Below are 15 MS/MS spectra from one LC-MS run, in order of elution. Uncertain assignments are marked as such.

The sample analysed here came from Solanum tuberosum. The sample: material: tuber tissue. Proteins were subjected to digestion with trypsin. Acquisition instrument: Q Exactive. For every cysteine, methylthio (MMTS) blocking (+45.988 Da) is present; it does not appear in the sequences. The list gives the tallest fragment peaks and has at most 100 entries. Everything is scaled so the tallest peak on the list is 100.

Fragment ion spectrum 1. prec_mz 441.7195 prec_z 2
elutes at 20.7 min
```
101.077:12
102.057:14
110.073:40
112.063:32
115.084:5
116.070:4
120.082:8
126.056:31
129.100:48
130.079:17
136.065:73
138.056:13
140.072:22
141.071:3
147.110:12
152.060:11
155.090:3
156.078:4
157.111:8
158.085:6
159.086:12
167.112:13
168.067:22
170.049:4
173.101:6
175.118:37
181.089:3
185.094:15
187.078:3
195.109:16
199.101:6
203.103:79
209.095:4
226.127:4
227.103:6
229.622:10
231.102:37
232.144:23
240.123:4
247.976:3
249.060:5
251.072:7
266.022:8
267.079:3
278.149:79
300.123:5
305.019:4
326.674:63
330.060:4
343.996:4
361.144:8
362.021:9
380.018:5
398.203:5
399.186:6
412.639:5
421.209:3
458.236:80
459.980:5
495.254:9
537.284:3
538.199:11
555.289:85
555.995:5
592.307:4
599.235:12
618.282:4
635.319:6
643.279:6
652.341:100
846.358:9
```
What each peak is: {"y1 +R": 175.118, "y2 +G": 232.144, "y4 +PE": 458.236, "y4++": 229.622, "y5 +P": 555.289, "y5++": 278.149, "y6 +P": 652.341, "y6++": 326.674, "y5-H2O": 537.284, "y6-NH3": 635.319, "a2": 203.103, "internal EP": 227.103, "internal EPPP": 421.209}
Call: TEPPPEGR
How sure: likely

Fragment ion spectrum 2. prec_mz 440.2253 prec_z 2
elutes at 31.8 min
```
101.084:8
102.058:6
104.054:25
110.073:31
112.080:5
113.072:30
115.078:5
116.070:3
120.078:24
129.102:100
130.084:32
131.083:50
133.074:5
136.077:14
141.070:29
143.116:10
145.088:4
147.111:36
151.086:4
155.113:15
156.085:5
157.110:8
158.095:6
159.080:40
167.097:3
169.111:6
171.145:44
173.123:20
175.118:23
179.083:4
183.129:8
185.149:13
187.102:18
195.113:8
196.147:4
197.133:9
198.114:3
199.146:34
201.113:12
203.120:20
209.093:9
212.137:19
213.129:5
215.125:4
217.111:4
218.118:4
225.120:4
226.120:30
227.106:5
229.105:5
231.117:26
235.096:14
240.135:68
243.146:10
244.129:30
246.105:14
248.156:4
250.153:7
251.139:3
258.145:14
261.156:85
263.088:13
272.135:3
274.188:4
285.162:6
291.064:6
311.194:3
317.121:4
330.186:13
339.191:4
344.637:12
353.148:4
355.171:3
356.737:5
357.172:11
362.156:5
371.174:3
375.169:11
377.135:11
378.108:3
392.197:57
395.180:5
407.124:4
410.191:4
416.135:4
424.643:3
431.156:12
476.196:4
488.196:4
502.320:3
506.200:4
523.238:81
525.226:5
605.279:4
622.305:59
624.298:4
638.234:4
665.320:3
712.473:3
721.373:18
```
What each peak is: {"y1 +K": 147.111, "y2 +N": 261.156, "y3 +M": 392.197, "y4 +M": 523.238, "y5 +V": 622.305, "y6 +V": 721.373, "b3 +GTV": 258.145, "y1-H2O": 129.102, "y2-H2O": 243.146, "y2-NH3": 244.129, "y3-NH3": 375.169, "y5-NH3": 605.279, "b3-H2O": 240.135, "a2": 131.083, "internal VVM": 330.186, "internal VMM": 362.156, "internal MMN": 377.135, "imm M": 104.054}
Call: GTVVMMNK
How sure: confident
Formula: C36H66N10O11S2

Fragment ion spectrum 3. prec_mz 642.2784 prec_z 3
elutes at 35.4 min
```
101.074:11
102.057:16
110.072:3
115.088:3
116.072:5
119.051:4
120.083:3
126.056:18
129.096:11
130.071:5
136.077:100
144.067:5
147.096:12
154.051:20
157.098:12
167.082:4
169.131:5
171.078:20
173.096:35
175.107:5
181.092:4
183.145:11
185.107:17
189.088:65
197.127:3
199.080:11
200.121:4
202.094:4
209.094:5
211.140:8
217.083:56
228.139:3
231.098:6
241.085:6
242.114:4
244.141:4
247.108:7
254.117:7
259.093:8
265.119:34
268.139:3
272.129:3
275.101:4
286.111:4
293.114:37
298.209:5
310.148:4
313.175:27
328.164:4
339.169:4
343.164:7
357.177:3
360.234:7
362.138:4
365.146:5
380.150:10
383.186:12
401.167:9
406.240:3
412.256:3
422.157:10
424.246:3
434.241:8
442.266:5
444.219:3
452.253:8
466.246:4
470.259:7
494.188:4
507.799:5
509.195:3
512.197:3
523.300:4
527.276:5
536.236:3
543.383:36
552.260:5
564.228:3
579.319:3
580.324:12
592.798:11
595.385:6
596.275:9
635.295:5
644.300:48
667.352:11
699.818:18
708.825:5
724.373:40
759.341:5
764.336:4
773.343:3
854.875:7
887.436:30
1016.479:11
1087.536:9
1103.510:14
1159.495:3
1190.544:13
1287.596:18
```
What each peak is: {"y3 +GRK": 360.234, "y4 +Y": 523.300, "y5 +G": 580.324, "y6 +S": 667.352, "y7 +G": 724.373, "y8 +Y": 887.436, "y8++": 444.219, "y9 +E": 1016.479, "y10 +S": 1103.510, "y10++": 552.260, "y11 +S": 1190.544, "y12 +P": 1287.596, "y12++": 644.300, "y13++ +E": 708.825, "y14++ +E": 773.343, "y15++ +Y": 854.875, "b2 +SE": 217.083, "y12-H2O++": 635.295, "y13-H2O++": 699.818, "y14-H2O++": 764.336, "b3-H2O": 362.138, "a2": 189.088, "internal EE-CO": 231.098, "internal EE": 259.093, "internal EY-CO": 265.119, "internal EY-H2O": 275.101, "internal EY": 293.114, "internal YGSG": 365.146, "internal EPSS": 401.167, "internal EYE": 422.157, "internal PSSEY": 564.228, "imm E": 102.057, "imm Y": 136.077}
Call: SEYEEPSSEYGSGYGRK
How sure: confident
Formula: C82H117N21O33

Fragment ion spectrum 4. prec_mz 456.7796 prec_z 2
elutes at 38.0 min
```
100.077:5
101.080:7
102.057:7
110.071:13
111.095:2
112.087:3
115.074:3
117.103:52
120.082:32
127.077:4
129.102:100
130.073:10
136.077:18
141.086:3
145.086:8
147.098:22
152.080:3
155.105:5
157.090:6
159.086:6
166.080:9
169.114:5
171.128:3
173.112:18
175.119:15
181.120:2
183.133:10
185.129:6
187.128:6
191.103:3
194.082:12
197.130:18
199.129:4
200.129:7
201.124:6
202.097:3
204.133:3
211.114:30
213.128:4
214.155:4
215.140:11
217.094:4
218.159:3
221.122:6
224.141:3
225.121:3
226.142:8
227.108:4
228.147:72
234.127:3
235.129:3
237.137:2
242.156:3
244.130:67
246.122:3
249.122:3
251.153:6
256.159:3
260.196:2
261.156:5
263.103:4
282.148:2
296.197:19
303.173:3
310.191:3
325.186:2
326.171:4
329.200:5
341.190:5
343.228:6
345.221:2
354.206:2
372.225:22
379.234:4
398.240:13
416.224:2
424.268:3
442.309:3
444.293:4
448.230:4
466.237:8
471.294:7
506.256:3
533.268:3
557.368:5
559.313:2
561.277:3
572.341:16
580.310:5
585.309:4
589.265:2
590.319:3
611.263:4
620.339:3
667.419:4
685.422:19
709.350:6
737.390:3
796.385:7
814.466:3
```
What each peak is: {"y2 +NK": 261.156, "y5 +PTI": 572.341, "y6 +L": 685.422, "y1-H2O": 129.102, "y2-NH3": 244.130, "y6-H2O": 667.419, "y7-H2O++": 398.240}
Call: VQLPTINK
How sure: unlikely

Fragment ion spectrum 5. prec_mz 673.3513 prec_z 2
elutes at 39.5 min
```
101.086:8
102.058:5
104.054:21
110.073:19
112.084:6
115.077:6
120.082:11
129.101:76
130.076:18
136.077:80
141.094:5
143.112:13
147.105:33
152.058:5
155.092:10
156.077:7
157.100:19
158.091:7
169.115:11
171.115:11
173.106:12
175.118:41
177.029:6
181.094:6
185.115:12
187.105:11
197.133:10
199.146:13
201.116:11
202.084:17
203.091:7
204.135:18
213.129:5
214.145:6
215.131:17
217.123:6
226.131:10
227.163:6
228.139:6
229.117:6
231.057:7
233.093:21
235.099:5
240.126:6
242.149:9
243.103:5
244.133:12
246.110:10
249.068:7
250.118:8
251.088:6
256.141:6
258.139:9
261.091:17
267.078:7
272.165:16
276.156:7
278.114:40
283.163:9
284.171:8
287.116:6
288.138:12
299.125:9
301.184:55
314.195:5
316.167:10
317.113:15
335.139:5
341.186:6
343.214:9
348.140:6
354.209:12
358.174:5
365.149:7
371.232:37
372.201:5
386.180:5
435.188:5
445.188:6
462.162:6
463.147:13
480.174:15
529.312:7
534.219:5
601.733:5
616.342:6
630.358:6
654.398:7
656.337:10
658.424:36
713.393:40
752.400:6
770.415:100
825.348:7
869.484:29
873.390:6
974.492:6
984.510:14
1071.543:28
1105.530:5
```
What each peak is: {"y2 +GK": 204.135, "y3 +P": 301.184, "b2 +GV": 157.100, "b3 +M": 288.138, "b9": 974.492, "y2-NH3": 187.105, "a2": 129.101, "imm M": 104.054}
Call: GVMMNKDVVAPGK
How sure: probable
Formula: C57H100N16O17S2

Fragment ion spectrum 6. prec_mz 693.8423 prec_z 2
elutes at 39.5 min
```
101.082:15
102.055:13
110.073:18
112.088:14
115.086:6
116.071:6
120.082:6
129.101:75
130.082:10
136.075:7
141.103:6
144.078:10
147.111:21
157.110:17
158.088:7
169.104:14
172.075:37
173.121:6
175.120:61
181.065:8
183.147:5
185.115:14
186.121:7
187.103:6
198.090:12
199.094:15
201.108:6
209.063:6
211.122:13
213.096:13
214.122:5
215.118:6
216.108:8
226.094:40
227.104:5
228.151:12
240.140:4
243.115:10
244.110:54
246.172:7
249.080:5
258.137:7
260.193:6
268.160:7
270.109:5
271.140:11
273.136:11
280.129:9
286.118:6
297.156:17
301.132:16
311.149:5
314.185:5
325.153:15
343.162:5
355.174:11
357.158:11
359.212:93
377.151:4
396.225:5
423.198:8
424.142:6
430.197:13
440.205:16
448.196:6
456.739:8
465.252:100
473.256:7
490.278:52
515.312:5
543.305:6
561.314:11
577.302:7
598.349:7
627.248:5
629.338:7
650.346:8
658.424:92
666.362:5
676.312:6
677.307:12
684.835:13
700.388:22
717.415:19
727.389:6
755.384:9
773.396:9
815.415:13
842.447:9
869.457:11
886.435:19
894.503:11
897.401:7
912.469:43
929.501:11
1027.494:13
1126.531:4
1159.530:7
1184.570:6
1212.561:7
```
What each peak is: {"y1 +R": 175.120, "y4 +PFA": 490.278, "y6 +AR": 717.415, "y6++": 359.212, "y8 +PD": 929.501, "y8++": 465.252, "b3 +ENV": 343.162, "b8": 897.401, "b11 +PFA": 1212.561, "y1-H2O": 157.110, "y4-NH3": 473.256, "y6-NH3": 700.388, "y7-NH3": 815.415, "y8-NH3": 912.469, "y8-NH3++": 456.739, "y9-NH3": 1027.494, "b3-H2O": 325.153, "b8-H2O++": 440.205, "a1": 102.055, "a11": 1184.570, "precursor-H2O++": 684.835, "imm R-NH3": 112.088, "imm F": 120.082}
Call: ENVDPDARPFAR
How sure: likely

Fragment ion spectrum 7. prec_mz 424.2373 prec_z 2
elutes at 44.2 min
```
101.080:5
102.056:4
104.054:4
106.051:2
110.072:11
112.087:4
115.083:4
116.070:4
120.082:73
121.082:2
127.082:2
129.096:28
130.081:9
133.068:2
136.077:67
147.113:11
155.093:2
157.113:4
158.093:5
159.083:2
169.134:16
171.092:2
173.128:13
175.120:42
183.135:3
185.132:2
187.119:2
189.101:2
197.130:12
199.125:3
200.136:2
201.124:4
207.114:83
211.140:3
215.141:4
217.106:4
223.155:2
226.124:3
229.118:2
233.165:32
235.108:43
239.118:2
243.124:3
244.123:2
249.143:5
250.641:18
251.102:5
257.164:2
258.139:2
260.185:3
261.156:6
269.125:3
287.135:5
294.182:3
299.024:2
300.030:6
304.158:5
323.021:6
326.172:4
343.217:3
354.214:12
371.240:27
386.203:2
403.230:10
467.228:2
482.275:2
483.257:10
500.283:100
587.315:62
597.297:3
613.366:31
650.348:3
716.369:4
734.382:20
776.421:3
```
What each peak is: {"y1 +R": 175.120, "y2 +E": 304.158, "y3 +V": 403.230, "y4 +P": 500.283, "y4++": 250.641, "y5 +L": 613.366, "y6 +Y": 776.421, "b2 +AY": 235.108, "y1-NH3": 158.093, "y2-NH3": 287.135, "y3-NH3": 386.203, "y4-H2O": 482.275, "y4-NH3": 483.257, "a2": 207.114, "internal PV-CO": 169.134, "internal PV": 197.130, "internal VE-CO": 201.124, "internal VE": 229.118, "internal PVE": 326.172, "imm E": 102.056, "imm R-NH3": 112.087, "imm Y": 136.077}
Call: AYLPVER
How sure: confident
Formula: C39H62N10O11

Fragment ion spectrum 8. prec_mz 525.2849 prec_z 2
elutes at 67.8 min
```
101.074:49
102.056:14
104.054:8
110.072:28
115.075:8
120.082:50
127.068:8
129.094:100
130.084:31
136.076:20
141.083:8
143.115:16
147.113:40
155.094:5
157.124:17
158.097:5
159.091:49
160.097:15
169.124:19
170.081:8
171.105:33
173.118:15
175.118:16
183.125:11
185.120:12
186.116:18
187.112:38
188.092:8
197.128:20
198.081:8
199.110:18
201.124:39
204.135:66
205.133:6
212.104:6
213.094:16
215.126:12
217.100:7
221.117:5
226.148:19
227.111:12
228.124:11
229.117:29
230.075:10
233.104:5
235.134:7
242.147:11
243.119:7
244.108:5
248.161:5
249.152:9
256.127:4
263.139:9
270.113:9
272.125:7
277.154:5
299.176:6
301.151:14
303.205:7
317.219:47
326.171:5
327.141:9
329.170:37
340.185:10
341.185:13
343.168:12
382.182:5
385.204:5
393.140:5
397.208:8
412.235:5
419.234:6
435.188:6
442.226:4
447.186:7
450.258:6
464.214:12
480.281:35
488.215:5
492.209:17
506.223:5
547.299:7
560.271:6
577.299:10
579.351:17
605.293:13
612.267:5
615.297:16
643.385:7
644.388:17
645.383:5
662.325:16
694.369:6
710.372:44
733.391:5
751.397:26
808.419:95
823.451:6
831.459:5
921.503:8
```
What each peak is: {"y1 +K": 147.113, "y2 +G": 204.135, "y3 +L": 317.219, "y4 +Y": 480.281, "y5 +V": 579.351, "y6 +D": 694.369, "y7 +G": 751.397, "y8 +G": 808.419, "y9 +L": 921.503, "b3 +GAL": 242.147, "b4 +G": 299.176, "y1-NH3": 130.084, "y7-H2O": 733.391, "internal GGD": 230.075, "internal GDV": 272.125, "internal GDVY": 435.188, "imm Y": 136.076}
Call: GALGGDVYLGK
How sure: confident
Formula: C47H76N12O15

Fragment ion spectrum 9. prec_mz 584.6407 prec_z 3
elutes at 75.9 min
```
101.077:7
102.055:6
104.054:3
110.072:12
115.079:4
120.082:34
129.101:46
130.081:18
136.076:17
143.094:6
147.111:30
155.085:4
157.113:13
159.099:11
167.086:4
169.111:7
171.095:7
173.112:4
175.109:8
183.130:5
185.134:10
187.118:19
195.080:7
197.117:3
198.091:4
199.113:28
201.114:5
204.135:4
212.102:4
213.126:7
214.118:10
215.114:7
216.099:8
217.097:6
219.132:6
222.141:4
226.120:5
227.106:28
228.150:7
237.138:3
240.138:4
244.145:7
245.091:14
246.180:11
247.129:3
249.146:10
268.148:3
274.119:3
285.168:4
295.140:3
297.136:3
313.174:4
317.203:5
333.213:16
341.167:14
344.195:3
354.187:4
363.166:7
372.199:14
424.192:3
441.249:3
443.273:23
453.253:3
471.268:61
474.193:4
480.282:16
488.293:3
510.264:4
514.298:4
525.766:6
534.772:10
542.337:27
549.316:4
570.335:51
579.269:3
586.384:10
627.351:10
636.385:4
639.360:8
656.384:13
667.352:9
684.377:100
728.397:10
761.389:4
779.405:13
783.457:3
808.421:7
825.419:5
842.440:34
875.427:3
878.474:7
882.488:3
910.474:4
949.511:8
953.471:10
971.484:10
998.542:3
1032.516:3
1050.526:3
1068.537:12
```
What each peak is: {"y1 +K": 147.111, "y2 +V": 246.180, "y3 +S": 333.213, "y4 +F": 480.282, "y5 +F": 627.351, "y6 +T": 728.397, "y7 +N": 842.440, "y8 +E": 971.484, "y9 +P": 1068.537, "y9++": 534.772, "b2 +RQ": 285.168, "b3 +S": 372.199, "b4 +V": 471.268, "b5 +V": 570.335, "b6 +N": 684.377, "b8 +PE": 910.474, "y1-H2O": 129.101, "y2-NH3++": 115.079, "y7-NH3": 825.419, "y8-H2O": 953.471, "y9-H2O": 1050.526, "y9-H2O++": 525.766, "b3-H2O": 354.187, "b4-H2O": 453.253, "b6-NH3": 667.352, "a4": 443.273, "a5": 542.337, "a6": 656.384, "internal NP": 212.102, "internal VN": 214.118, "internal QS": 216.099, "internal NTF": 363.166, "imm E": 102.055, "imm F": 120.082}
Call: RQSVVNPENTFFSVK
How sure: confident
Formula: C78H122N22O24

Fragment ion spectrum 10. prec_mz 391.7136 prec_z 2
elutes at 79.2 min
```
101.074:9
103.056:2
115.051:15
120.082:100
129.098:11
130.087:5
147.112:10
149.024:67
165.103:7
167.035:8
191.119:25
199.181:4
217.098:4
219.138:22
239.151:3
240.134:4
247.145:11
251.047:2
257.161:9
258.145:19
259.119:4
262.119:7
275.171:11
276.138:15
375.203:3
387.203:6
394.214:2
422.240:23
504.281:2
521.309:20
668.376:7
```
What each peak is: {"y1 +K": 147.112, "y5": 521.309, "y6 +F": 668.376, "b2 +NF": 262.119, "y1-NH3": 130.087, "y5-NH3": 504.281, "internal FIGG": 375.203, "imm F": 120.082}
Call: NFFIGGK
How sure: possible

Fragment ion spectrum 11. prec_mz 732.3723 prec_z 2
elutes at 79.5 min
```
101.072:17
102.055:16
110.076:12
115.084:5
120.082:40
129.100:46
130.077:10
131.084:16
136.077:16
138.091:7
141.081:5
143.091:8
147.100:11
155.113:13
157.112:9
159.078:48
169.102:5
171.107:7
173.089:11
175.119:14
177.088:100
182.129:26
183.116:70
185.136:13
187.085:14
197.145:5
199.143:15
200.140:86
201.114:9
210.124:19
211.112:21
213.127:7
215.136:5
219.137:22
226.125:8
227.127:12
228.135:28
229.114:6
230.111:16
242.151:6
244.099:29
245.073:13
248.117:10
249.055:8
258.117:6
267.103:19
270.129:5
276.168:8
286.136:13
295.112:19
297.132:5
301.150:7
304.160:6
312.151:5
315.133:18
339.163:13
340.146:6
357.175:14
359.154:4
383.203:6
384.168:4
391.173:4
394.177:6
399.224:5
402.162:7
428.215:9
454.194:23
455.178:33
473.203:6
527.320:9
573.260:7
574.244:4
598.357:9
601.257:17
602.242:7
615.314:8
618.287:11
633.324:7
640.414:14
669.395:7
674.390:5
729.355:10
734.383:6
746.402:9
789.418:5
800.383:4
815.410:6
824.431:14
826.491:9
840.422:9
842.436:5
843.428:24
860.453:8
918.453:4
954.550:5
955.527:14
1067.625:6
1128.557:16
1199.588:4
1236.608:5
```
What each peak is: {"y2 +SA": 177.088, "y12": 1236.608, "b2 +QV": 228.135, "b3 +E": 357.175, "b7": 860.453, "y2-H2O": 159.078, "y3-H2O": 230.111, "y4-H2O": 301.150, "y6-H2O": 473.203, "b2-H2O": 210.124, "b3-H2O": 339.163, "b3-NH3": 340.146, "b4-H2O": 454.194, "b4-NH3": 455.178, "b5-H2O": 601.257, "b5-NH3": 602.242, "b6-H2O": 729.355, "b7-H2O": 842.436, "b7-NH3": 843.428, "b8-H2O": 955.527, "b10-NH3": 1128.557, "b11-NH3": 1199.588, "a1": 101.072, "a2": 200.140, "internal GDAA": 315.133, "internal LIGD": 399.224, "imm E": 102.055, "imm F": 120.082}
Call: QVEDFKLIGDAASA
How sure: probable
Formula: C64H102N16O23 | Protein: Cysteine proteinase inhibitor (KY290_000369, A0ABQ7WJ42)

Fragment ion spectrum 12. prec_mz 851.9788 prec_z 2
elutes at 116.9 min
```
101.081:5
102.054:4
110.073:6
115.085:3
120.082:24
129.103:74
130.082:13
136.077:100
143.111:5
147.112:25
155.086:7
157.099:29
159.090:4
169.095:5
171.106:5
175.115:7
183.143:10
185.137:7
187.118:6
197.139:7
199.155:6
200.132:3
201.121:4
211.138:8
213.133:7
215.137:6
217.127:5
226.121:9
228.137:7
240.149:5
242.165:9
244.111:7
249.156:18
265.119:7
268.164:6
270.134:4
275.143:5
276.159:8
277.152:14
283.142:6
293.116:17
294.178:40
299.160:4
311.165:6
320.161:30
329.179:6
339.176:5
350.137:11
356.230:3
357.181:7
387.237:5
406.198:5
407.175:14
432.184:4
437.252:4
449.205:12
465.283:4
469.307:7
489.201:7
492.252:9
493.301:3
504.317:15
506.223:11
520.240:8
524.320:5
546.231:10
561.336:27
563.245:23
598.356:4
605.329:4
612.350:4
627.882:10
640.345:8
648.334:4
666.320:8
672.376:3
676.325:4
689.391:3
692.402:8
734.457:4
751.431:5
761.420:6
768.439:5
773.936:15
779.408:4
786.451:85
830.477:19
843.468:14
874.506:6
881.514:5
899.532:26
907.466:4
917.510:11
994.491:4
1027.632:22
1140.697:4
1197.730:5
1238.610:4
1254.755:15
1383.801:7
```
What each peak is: nothing assigned
Call: no peptide assigned

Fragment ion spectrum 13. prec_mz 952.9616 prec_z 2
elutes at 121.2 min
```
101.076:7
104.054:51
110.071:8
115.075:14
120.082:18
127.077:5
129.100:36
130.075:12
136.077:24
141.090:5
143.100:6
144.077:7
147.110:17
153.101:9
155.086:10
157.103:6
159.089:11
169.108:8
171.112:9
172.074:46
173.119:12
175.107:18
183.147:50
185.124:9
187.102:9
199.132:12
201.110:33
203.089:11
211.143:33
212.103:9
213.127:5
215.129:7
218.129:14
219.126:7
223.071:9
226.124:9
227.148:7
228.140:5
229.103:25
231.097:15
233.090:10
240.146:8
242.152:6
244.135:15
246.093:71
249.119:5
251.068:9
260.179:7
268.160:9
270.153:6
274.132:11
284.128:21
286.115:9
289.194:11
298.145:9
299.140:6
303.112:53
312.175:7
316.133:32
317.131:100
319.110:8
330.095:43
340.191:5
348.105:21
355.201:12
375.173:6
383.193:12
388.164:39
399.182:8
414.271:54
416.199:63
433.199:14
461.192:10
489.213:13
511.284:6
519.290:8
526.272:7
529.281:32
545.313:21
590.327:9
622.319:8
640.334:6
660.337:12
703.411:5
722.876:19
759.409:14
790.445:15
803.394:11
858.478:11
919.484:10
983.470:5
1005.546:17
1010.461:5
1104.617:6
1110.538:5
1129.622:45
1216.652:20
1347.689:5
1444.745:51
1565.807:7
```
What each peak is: {"y5": 519.290, "y6 +A": 590.327, "y7 +L": 703.411, "y8 +S": 790.445, "y9 +E": 919.484, "y11 +PL": 1129.622, "y12 +S": 1216.652, "y13 +M": 1347.689, "y14 +P": 1444.745, "y14++": 722.876, "b3 +CTP": 348.105, "b4 +L": 461.192, "b3-H2O": 330.095, "imm M": 104.054}
Call: CTPLPMSPLESLASSAVR
How sure: probable
Formula: C80H137N21O26S3

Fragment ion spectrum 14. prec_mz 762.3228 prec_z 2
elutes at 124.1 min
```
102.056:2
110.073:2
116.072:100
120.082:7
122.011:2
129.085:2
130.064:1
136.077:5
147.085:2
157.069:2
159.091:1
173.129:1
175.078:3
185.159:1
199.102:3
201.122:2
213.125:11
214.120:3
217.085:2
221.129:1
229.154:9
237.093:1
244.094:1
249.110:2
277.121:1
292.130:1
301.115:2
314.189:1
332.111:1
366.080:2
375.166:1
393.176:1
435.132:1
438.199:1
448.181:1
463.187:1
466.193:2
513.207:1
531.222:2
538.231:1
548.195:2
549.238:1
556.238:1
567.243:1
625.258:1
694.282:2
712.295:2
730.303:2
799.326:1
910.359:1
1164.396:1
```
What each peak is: {"y1 +P": 116.072, "y2 +L": 229.154, "b5": 466.193, "b6 +T": 567.243, "b7 +Y": 730.303, "b3-H2O": 244.094, "b4-H2O": 301.115, "b5-H2O": 448.181, "b6-H2O": 549.238, "b7-H2O": 712.295, "b8-H2O": 799.326, "b11-H2O": 1164.396, "a5": 438.199, "internal SL-CO": 173.129, "internal SL": 201.122, "internal SGF": 292.130, "internal SEC": 366.080, "internal SGFT": 393.176, "imm E": 102.056, "imm F": 120.082, "imm Y": 136.077}
Call: SSSGFTYSECSLLP
How sure: probable
Formula: C65H98N14O24S2

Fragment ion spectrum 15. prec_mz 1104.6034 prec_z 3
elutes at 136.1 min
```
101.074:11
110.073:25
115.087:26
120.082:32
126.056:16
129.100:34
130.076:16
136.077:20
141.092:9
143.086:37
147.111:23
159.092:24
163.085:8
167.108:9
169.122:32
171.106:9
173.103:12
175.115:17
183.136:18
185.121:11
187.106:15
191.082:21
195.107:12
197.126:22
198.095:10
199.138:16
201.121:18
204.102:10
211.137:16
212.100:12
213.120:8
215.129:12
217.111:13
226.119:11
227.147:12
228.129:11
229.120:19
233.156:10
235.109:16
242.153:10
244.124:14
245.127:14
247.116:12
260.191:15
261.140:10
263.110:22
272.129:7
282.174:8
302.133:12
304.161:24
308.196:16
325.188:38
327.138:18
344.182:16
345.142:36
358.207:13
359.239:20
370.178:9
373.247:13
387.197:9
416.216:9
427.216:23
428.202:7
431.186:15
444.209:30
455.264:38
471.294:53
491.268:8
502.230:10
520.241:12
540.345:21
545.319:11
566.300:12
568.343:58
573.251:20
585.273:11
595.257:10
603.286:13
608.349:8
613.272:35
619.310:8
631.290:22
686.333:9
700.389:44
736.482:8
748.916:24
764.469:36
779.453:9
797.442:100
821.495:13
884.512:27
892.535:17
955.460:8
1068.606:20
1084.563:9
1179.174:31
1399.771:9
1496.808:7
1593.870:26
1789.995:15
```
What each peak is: {"y3 +AIR": 359.239, "y10": 1068.606, "y13 +PPH": 1399.771, "y13++": 700.389, "y14++ +P": 748.916, "y15 +P": 1593.870, "y15++": 797.442, "y17 +PV": 1789.995, "y22++": 1179.174, "b7": 631.290, "b10 +PVQ": 955.460, "b7-H2O": 613.272, "a7": 603.286, "internal PPL": 308.196, "internal PVQ": 325.188, "internal PPLF": 455.264, "internal PLFI": 471.294, "imm H": 110.073, "imm F": 120.082, "imm W": 159.092}
Call: GSAATGWPVQPPLFIPVPPPPHPAIAELDAIR
How sure: probable
Formula: C157H239N39O40 | Protein: Copper ion binding protein (KY290_008295, A0ABQ7W7Z5)